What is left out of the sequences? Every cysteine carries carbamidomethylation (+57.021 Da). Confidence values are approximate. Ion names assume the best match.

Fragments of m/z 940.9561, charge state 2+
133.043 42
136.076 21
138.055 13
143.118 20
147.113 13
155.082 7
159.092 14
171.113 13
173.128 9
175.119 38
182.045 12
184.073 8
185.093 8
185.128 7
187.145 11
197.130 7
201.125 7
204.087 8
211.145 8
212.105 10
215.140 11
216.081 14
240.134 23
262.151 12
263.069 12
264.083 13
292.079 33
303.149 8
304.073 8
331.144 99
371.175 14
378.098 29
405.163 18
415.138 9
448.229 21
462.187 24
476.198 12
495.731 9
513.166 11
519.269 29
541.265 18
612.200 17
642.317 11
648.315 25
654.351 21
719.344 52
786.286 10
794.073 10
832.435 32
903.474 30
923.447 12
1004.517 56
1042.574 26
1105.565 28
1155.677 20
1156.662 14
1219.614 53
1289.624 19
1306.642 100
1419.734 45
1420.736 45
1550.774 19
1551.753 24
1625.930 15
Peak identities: 175.119 is y1 +R, 262.151 is y2 +S, 448.229 is y3 +W, 519.269 is y4 +A, 648.315 is y5 +E, 719.344 is y6 +A, 832.435 is y7 +I, 903.474 is y8 +A, 1004.517 is y9 +T, 1105.565 is y10 +T, 1219.614 is y11 +N, 1306.642 is y12 +S, 1419.734 is y13 +L, 1550.774 is y14 +M, 171.113 is b2 +AV, 331.144 is b3 +C, 462.187 is b4 +M, 1289.624 is y12-NH3, 143.118 is a2, 303.149 is a3, 173.128 is internal-LS-CO, 185.128 is internal-AI, 201.125 is internal-LS, 264.083 is internal-CM-CO, 292.079 is internal-CM, 405.163 is internal-CML, 133.043 is imm C(cam), 159.092 is imm W, 1420.736 is y13 isotope
First choice: AVCMLSNTTAIAEAWSR
Reliability: high
Modifications: only the fixed ones; Calculated mass: 1879.8921 Da; Intensity explained: 66%; Bonds covered: 15 of 16; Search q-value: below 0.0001; Order taken from the database: A1-V2

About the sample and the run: Cleavage enzyme: trypsin. Dissociation method: HCD.